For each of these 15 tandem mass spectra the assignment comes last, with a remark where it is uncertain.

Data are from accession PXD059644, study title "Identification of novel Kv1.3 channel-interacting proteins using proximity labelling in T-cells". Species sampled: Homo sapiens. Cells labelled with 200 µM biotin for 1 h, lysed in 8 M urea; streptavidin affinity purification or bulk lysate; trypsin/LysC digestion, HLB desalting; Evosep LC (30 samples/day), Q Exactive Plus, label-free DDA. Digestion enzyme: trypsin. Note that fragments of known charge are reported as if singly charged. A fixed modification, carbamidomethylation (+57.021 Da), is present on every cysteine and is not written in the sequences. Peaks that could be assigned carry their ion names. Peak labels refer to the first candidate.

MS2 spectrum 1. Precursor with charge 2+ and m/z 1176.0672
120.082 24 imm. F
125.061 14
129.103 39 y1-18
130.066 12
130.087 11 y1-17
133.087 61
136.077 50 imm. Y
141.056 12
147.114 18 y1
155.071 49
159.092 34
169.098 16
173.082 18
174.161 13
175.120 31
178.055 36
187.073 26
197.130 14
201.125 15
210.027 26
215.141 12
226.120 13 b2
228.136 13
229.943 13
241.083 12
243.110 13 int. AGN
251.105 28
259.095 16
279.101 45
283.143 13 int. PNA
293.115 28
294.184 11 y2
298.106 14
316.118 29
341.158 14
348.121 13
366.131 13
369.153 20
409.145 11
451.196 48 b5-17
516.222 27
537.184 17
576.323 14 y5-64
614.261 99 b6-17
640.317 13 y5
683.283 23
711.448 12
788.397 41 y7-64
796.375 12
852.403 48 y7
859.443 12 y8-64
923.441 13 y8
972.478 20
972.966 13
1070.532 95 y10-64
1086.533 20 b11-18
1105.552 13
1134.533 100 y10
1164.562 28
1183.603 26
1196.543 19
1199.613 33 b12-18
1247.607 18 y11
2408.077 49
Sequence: QPAGNYSLSSVLPNAPDM(+15.99)AQFK (90%)
Calculated mass: 2350.1263 Da; Species: Homo sapiens; Order taken from the database: Q1-P2, A3-V11, P13-N14, P16-D17, M18-Q20

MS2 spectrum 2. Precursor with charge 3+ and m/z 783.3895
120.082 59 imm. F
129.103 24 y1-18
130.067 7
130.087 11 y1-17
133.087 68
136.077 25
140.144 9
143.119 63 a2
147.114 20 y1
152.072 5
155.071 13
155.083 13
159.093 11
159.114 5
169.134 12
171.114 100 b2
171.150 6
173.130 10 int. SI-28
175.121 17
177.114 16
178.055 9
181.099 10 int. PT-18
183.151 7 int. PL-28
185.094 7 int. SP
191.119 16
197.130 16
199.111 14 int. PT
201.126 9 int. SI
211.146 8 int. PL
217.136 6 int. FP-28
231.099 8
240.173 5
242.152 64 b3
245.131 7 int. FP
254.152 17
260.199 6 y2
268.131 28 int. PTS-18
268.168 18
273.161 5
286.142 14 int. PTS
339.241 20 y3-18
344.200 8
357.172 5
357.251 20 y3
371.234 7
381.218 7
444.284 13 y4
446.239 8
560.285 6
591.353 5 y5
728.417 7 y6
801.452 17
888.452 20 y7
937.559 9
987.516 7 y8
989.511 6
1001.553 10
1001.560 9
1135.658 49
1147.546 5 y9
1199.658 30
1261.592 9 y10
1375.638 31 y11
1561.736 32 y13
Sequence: GIAFPTSISVNNCVCHFSPLK (99%)
Calculated mass: 2347.1453 Da; Species: Homo sapiens; Order taken from the database: G1-I2, F4-I8, S9-V10

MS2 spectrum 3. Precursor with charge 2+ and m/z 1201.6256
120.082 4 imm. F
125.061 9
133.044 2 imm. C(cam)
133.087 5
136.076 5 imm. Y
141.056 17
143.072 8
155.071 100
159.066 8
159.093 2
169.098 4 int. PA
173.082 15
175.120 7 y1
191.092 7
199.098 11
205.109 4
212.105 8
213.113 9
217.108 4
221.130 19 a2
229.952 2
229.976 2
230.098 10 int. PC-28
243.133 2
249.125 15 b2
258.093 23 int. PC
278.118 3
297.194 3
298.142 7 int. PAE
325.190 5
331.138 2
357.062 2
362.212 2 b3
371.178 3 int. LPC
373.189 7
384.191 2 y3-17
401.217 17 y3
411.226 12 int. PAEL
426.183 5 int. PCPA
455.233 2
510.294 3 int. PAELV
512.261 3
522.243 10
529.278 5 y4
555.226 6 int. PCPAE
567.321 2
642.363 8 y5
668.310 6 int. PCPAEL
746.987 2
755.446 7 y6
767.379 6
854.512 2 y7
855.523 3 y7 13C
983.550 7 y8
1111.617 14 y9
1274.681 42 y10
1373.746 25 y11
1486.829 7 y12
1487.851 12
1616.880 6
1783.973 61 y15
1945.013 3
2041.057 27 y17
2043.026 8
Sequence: TFLPCPAELVYQEVILQPER (99%)
Calculated mass: 2401.2352 Da; Species: Homo sapiens; Order taken from the database: T1-F2, P4-C5, P6-E8, P18-E19

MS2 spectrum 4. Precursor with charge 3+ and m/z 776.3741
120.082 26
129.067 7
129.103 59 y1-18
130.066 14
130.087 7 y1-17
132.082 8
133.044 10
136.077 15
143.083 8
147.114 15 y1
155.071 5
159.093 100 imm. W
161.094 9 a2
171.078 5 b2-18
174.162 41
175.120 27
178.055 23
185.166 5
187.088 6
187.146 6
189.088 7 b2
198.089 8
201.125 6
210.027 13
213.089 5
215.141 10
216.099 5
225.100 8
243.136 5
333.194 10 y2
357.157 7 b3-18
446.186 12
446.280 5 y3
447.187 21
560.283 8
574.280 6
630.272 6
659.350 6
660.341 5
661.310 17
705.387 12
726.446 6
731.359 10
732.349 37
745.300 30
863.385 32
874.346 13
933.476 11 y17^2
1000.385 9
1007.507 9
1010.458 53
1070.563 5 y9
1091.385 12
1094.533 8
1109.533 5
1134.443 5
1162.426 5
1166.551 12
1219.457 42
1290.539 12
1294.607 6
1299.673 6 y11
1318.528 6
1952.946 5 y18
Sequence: STWSSGPTSHTQASLSHELWK (90%)
Calculated mass: 2326.0978 Da; Species: Homo sapiens; Order taken from the database: S1-T2, S5-H10, T11-Q12, A13-E18

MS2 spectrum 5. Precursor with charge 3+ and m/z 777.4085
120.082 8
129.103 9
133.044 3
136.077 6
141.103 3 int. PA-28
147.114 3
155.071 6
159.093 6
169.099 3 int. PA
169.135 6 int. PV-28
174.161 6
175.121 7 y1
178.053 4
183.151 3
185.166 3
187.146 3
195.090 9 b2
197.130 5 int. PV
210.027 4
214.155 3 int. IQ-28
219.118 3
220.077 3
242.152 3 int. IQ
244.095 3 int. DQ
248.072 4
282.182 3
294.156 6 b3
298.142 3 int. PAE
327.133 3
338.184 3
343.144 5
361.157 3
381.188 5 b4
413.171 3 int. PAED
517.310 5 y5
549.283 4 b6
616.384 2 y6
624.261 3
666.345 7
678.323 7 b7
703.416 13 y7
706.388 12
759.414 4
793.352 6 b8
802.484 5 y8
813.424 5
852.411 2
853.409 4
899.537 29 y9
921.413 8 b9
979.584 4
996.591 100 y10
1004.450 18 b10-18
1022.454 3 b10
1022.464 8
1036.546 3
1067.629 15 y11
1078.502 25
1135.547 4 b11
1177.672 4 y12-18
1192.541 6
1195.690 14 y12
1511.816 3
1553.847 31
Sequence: GHVSPAEDQTIQAPPVSVSALAR (99%)
Calculated mass: 2329.2026 Da; Species: Homo sapiens; Order taken from the database: G1-H2, P5-A6, S19-A22

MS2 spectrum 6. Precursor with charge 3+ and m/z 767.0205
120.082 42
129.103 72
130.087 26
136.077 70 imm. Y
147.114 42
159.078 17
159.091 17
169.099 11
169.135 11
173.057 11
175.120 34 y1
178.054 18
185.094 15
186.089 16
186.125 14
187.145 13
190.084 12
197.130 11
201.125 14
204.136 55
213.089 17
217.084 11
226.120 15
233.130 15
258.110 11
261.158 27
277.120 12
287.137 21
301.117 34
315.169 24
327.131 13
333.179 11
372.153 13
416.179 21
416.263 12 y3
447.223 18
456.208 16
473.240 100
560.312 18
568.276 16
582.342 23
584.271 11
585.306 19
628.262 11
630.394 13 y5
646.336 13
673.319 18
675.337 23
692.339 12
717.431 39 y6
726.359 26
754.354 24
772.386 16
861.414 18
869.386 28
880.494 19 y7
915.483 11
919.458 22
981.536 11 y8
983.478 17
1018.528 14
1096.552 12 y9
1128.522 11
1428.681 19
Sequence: LGTTTHDTCSEDTYSTLLQR (90%)
Calculated mass: 2298.0434 Da; Species: Homo sapiens; Order taken from the database: L1-E11, T16-L17, L18-Q19

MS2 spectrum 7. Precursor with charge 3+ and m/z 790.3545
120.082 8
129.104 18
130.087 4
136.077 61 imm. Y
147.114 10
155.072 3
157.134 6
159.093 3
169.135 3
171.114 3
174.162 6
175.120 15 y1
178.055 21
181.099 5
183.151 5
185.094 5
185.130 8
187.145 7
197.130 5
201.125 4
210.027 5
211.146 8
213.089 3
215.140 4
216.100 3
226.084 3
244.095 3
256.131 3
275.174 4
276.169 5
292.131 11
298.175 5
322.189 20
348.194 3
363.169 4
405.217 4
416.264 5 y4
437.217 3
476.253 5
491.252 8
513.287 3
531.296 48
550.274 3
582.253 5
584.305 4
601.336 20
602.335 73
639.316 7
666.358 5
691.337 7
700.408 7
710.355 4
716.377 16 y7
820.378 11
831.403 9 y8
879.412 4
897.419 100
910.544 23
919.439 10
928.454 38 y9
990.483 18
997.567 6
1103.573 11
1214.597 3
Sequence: ASYPSAINEEESYPDGNEGAIR (60%); else other (40%)

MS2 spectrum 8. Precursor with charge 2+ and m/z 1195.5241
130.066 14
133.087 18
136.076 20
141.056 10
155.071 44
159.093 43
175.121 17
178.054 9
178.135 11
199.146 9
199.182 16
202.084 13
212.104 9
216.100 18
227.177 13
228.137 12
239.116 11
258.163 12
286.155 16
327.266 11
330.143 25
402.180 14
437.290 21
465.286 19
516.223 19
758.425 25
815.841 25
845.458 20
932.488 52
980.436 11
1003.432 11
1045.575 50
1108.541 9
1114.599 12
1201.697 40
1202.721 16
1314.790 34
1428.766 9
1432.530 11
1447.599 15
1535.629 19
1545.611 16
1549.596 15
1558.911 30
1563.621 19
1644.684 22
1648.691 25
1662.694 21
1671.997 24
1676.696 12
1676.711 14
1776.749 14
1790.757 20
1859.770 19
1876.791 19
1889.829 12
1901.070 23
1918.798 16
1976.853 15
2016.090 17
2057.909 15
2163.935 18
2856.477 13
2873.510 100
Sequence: none found

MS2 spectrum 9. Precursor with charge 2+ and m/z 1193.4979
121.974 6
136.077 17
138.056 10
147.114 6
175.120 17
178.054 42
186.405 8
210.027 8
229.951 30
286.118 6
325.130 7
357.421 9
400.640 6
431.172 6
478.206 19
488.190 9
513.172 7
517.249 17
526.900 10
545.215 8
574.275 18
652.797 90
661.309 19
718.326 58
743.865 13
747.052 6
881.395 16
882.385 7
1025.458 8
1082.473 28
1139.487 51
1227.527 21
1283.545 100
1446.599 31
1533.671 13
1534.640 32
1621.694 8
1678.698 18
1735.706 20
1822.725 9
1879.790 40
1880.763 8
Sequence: none found

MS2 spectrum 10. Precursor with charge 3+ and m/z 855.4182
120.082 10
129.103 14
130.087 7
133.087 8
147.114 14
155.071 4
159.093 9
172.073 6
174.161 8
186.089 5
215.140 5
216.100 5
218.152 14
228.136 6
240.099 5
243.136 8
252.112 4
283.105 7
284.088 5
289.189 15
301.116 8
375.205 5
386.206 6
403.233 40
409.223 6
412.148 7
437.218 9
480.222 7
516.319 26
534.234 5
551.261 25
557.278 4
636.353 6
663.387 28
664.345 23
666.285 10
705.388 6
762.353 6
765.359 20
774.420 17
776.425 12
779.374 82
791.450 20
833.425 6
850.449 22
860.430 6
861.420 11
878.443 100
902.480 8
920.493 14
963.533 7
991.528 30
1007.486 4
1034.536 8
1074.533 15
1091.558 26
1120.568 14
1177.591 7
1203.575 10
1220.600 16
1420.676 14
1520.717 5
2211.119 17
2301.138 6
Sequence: unassigned

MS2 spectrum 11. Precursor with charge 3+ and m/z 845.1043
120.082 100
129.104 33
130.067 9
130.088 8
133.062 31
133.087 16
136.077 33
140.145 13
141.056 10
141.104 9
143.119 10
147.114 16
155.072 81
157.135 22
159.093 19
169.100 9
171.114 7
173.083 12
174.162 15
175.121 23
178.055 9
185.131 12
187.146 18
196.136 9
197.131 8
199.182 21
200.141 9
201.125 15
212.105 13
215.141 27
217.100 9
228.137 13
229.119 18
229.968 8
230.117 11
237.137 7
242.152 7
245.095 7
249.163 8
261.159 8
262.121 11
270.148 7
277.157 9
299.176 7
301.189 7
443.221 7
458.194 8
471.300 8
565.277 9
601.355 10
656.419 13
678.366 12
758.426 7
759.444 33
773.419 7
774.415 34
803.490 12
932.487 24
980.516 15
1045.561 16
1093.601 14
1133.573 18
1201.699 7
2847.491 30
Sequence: no reliable match

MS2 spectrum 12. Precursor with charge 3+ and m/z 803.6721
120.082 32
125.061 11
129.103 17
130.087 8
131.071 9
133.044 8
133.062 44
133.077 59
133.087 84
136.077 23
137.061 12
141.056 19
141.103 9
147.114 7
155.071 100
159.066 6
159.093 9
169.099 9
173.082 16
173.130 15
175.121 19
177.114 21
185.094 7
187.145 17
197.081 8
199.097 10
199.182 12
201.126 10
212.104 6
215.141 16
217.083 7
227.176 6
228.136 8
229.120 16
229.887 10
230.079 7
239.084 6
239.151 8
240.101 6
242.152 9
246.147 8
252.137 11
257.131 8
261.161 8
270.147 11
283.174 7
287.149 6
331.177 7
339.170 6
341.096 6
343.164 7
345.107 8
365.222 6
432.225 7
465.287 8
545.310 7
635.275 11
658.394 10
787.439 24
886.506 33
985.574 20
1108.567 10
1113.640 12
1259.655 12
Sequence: not identified

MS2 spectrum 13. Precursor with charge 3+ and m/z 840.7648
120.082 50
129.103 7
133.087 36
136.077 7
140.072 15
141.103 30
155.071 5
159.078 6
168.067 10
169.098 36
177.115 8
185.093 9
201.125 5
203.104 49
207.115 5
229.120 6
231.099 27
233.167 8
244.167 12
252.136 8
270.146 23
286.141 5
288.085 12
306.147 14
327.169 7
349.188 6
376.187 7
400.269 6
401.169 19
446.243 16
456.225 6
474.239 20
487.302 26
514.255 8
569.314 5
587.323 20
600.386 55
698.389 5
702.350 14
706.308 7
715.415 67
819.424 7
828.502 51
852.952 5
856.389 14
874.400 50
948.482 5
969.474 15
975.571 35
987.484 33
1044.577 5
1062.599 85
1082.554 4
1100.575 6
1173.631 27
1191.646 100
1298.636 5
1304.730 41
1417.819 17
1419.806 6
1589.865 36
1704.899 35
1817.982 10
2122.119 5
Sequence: unassigned

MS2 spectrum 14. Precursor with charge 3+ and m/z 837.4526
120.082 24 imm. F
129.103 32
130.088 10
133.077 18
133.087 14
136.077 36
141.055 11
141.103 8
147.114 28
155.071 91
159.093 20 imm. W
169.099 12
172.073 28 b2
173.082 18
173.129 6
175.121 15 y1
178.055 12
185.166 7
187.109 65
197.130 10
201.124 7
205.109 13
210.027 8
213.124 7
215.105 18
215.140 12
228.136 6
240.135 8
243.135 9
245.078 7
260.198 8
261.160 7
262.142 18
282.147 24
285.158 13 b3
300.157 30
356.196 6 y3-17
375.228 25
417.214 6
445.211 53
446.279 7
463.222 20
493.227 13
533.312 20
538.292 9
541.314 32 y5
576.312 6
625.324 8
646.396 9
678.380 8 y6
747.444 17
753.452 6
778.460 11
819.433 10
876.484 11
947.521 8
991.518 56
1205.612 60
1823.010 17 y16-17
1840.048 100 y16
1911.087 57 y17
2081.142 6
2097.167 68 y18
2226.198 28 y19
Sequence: GNLEWAPPRPQIIFNVHPAPTR (90%)
Calculated mass: 2509.3342 Da; Species: Homo sapiens; Order taken from the database: G1-N2, P7-V16, P18-T21

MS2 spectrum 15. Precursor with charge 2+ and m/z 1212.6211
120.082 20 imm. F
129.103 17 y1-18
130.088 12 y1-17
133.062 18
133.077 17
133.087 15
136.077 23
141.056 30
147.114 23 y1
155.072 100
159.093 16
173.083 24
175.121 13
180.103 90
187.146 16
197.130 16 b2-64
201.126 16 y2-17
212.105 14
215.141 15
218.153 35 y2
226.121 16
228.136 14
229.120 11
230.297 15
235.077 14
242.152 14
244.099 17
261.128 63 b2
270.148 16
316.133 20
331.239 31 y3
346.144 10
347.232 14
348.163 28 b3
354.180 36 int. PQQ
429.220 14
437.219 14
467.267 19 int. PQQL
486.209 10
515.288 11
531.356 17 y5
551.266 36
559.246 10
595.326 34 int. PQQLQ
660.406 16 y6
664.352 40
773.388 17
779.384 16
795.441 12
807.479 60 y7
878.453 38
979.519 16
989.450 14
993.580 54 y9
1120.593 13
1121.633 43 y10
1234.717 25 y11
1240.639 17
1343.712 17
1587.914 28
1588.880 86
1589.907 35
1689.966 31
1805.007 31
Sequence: LM(+15.99)SSSVDTPQQLQSVFESLIAK (90%)
Calculated mass: 2423.2254 Da; Species: Homo sapiens; Order taken from the database: L1-M2, S4-Q11, S14-V15, S18-L19